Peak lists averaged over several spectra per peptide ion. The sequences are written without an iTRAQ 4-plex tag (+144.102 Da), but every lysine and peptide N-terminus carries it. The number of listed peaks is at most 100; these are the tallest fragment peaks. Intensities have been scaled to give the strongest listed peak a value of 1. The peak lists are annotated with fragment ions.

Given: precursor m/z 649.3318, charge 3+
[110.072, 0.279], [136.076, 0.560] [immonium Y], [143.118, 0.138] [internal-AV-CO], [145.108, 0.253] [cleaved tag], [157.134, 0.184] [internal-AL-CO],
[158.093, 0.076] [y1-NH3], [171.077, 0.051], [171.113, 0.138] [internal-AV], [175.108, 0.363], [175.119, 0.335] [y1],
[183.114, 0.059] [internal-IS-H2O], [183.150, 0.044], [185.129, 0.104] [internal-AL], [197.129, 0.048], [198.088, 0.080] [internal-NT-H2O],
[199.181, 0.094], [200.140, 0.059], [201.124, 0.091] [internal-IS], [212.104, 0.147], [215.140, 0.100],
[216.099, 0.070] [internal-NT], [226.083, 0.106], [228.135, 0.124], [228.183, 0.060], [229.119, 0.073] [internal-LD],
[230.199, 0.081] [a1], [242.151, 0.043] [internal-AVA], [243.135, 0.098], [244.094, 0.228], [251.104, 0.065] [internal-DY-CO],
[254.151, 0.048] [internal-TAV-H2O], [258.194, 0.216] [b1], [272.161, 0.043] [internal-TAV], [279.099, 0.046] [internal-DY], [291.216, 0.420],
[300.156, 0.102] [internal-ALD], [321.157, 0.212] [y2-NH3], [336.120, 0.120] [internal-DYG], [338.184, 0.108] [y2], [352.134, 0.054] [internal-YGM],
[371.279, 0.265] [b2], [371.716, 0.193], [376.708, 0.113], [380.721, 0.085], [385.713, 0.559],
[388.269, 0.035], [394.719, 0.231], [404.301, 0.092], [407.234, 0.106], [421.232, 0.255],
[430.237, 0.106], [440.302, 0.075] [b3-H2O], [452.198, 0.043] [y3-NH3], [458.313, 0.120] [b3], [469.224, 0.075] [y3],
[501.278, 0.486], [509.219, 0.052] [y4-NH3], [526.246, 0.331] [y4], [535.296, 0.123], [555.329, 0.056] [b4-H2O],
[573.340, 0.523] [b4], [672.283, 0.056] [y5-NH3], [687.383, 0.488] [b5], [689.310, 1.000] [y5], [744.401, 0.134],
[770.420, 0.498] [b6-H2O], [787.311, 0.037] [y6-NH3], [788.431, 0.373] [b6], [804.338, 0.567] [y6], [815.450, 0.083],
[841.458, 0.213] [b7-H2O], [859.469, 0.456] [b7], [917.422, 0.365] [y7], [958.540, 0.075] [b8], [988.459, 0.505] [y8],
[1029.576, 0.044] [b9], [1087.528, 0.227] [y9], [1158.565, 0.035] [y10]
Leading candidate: IISDNTAVALDYGMYR, 99%
Mods: only the fixed ones; Chemical formula: C83[13C]3H136N21[15N]O27S; Theoretical neutral mass: 1944.9737 Da; Bonds covered: 15 of 15

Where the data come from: Species of origin: Plasmodium falciparum. The technique used to fragment the peptides was HCD.